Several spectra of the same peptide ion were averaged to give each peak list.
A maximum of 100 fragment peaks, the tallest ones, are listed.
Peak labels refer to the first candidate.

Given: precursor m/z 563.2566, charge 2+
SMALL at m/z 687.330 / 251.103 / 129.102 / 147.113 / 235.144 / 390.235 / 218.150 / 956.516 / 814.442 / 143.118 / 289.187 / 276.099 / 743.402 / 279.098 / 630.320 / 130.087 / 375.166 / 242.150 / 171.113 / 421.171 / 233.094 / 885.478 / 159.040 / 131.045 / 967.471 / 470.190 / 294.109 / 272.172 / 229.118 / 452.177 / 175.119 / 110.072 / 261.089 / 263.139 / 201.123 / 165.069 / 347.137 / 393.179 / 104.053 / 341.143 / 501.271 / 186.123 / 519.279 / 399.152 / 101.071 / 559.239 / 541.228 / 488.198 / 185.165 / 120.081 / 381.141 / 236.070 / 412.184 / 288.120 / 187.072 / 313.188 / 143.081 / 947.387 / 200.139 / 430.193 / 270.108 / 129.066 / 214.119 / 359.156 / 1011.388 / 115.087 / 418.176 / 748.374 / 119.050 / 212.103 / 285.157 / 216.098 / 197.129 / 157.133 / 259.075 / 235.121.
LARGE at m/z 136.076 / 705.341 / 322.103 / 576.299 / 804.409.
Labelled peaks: 147.113: y1 +K | 218.150: y2 +A | 289.187: y3 +A | 390.235: y4 +T | 519.279: y5 +E | 576.299: y6 +G | 705.341: y7 +E | 804.409: y8 +V | 967.471: y9 +Y | 159.040: b1 +[Carbamyl]-D | 322.103: b2 +Y | 421.171: b3 +V | 129.102: y1-H2O | 130.087: y1-NH3 | 200.139: y2-H2O | 201.123: y2-NH3 | 501.271: y5-H2O | 687.330: y7-H2O | 131.045: a1 | 294.109: a2 | 393.179: a3 | 115.087: AA-CO internal | 143.081: AA internal | 187.072: EG internal | 229.118: VE internal | 235.144: YV-CO internal | 263.139: YV internal | 270.108: GET-H2O internal | 288.120: GET internal | 359.156: GETA internal | 136.076: immonium Y
Candidate: [Carbamyl]-DYVEGETAAK, probability 99%
Theoretical neutral mass: 1124.4986 Da
Protein's organism: Escherichia coli

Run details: Organism(s): Escherichia coli. Precursors were fragmented using HCD.